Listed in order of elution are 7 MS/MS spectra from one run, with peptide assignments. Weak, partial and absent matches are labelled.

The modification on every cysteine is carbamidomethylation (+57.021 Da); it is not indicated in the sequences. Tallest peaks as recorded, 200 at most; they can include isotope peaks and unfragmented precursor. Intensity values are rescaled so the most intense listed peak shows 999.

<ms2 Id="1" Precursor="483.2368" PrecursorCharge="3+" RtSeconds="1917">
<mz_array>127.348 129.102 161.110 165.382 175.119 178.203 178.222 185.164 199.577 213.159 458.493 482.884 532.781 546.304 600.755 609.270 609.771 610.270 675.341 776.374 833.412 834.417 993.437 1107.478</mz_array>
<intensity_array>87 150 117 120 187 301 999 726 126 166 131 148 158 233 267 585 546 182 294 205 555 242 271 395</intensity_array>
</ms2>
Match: IVQNCGTEK(+114.04)ER (confidence 0.99)
Peak labels: {"185.164": "a2", "609.270": "y9-18(2+)", "833.412": "y6", "609.771": "y9-18(2+) isotope", "1107.478": "y8", "675.341": "y4", "993.437": "y7", "834.417": "y6 isotope", "546.304": "y3", "776.374": "y5", "175.119": "y1", "610.270": "y9-18(2+) 2nd isotope", "213.159": "b2"}

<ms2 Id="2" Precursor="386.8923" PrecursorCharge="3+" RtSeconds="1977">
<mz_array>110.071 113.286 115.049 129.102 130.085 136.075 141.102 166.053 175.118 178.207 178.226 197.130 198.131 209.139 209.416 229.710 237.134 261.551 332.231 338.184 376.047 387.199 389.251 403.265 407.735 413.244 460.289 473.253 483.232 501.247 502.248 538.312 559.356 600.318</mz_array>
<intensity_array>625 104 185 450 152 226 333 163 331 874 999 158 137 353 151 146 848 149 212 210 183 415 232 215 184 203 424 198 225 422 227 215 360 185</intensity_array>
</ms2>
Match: HVTYVVAK(+114.04)K (confidence 0.99)
Peak labels: {"237.134": "b2", "110.071": "imm(H)", "129.102": "y1-18", "460.289": "y3", "501.247": "b4", "559.356": "y4", "209.139": "a2", "389.251": "y2", "502.248": "b4 isotope", "136.075": "imm(Y)", "483.232": "b4-18", "338.184": "b3", "473.253": "a4", "600.318": "b5", "130.085": "y1-17"}

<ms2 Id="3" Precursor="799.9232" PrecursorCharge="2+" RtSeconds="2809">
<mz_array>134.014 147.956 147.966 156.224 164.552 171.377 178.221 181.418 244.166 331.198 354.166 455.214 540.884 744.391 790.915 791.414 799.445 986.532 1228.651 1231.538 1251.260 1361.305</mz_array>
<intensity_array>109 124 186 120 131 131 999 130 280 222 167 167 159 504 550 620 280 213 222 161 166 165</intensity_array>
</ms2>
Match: QIEELK(+114.04)GQEVSPK (confidence 0.90)
Peak labels: {"791.414": "precursor-17(2+)", "790.915": "precursor-18(2+)", "744.391": "y7", "244.166": "y2", "331.198": "y3", "1228.651": "y10", "986.532": "y8", "354.166": "b3-17"}

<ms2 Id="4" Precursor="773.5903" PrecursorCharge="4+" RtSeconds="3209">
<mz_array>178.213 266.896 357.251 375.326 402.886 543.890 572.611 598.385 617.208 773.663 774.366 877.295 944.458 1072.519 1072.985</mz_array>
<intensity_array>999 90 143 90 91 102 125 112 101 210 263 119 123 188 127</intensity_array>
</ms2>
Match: QSCEEENAGAEDQDGEGEGSK(+114.04)TALQPLK (confidence 0.60); or none of these (confidence 0.40)
Peak labels: {"1072.519": "y20(2+)", "357.251": "y3", "877.295": "b7", "598.385": "y5"}

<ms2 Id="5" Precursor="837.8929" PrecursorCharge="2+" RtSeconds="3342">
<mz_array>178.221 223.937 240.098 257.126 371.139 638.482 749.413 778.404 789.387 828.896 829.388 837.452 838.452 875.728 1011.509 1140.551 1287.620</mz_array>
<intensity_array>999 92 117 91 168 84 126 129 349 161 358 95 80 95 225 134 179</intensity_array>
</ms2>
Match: QQMFEFDTK(+114.04)TSAK (confidence 0.85); or none of these (confidence 0.15)
Peak labels: {"1011.509": "y8", "1287.620": "y10", "371.139": "b3-17", "1140.551": "y9", "749.413": "y6", "240.098": "b2-17", "257.126": "b2"}

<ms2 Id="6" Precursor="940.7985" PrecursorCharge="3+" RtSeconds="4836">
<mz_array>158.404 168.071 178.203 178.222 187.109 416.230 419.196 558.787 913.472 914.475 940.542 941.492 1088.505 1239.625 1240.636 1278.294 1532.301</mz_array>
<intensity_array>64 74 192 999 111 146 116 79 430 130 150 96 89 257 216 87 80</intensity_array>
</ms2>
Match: DVFGLDFGTTSAK(+114.04)QPTQPASELPSGR (confidence 0.60); or none of these (confidence 0.40)
Peak labels: {"913.472": "y9", "1239.625": "y12", "1240.636": "y12 isotope", "416.230": "y4", "914.475": "y9 isotope", "419.196": "b4", "187.109": "a2"}

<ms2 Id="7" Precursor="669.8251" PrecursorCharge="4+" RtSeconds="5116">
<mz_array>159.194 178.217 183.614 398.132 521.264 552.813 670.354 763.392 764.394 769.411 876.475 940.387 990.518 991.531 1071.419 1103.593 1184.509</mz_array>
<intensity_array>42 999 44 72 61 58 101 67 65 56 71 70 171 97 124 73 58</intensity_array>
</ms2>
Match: (+42.01)-MYPFCFSVSSQKQPALK(+114.04)ATSDK (confidence 0.55); or none of these (confidence 0.45)
Peak labels: {"876.475": "y7", "763.392": "y6", "764.394": "y6 isotope", "521.264": "y5"}

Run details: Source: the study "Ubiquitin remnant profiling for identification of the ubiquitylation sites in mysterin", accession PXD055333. This one is from Homo sapiens. The sample was digested using trypsin. Note that the data were acquired on Orbitrap Fusion Lumos with HCD fragmentation.